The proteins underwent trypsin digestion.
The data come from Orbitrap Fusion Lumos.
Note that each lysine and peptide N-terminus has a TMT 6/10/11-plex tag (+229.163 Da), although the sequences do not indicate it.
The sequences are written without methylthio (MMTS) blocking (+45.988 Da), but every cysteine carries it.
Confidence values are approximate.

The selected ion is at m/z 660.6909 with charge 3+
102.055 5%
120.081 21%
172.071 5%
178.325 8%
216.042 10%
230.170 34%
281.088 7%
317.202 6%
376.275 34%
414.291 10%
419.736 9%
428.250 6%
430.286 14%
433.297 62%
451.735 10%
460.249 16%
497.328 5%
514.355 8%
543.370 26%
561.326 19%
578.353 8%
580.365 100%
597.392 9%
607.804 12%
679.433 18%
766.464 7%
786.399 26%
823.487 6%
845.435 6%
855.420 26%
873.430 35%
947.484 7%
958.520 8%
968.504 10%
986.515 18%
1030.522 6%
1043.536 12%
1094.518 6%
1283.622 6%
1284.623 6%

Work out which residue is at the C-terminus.
Lysine (K).

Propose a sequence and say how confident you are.
SLLY[Phospho]SIGNGSVFGK
Estimated probability: 0.99

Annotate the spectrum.
- 580.37: y3
- 433.30: y2
- 873.43: b5
- 230.17: cleaved tag
- 376.28: y1
- 855.42: b5-H2O
- 543.37: b3
- 786.40: b4
- 120.08: Imm-F
- 986.52: b6
- 679.43: y4
- 430.29: b2
- 1043.54: b7
- 216.04: Imm-Y(ph)
- 968.50: b6-H2O
- 958.52: a6
- 766.46: y5
- 317.20: b1
- 823.49: y6
- 1284.62: b10-H2O M+1
- 845.44: a5
- 1283.62: b10-H2O
- 172.07: internal-GN

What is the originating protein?
Malate dehydrogenase, cytoplasmic (Mdh1, P14152), residues 19 to 32.

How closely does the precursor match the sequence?
The error is -1.3 ppm, given a calculated m/z of 660.6918.

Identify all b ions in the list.
b1, b2, b3, b4, b5, b6 and b7.